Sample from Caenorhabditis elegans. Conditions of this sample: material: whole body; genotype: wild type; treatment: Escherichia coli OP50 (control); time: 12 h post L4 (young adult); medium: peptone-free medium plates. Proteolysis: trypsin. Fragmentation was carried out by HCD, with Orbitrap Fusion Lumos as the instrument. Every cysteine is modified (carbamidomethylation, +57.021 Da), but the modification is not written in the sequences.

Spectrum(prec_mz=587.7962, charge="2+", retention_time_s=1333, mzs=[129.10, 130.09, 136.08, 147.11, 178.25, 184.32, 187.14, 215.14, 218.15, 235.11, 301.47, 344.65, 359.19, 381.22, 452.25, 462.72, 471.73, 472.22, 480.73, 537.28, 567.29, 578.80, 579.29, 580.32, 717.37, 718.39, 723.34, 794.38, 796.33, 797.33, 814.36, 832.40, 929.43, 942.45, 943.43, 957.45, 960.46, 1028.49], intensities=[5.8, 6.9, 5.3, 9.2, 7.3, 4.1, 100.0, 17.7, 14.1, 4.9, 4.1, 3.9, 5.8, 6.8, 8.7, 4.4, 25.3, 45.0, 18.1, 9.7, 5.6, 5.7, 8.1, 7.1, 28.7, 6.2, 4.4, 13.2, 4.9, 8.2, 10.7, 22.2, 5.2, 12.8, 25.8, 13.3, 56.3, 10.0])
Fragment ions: 147.11 -> y1 +K, 218.15 -> y2 +A, 381.22 -> y3 +Y, 452.25 -> y4 +A, 580.32 -> y5 +Q, 717.37 -> y6 +H, 359.19 -> y6^2, 832.40 -> y7 +D, 960.46 -> y8 +Q, 480.73 -> y8^2, 537.28 -> y9^2 +I, 215.14 -> b2 +TI, 723.34 -> b6, 794.38 -> b7 +A, 957.45 -> b8 +Y, 1028.49 -> b9 +A, 129.10 -> y1-H2O, 130.09 -> y1-NH3, 942.45 -> y8-H2O, 943.43 -> y8-NH3, 471.73 -> y8-H2O^2, 472.22 -> y8-NH3^2, 187.14 -> a2, 578.80 -> prec-H2O^2, 579.29 -> prec-NH3^2, 235.11 -> internal AY, 136.08 -> imm Y
Sequence: TIQDHQAYAK
Confidence: almost certain
PTMs: none
Calculated mass: 1173.5778 Da
Mass error: +0.0 ppm
From protein: Nop domain-containing protein (nol-58, O45012)
Protein positions: 195-204
Protein's organism: Caenorhabditis elegans
Order taken from the database: none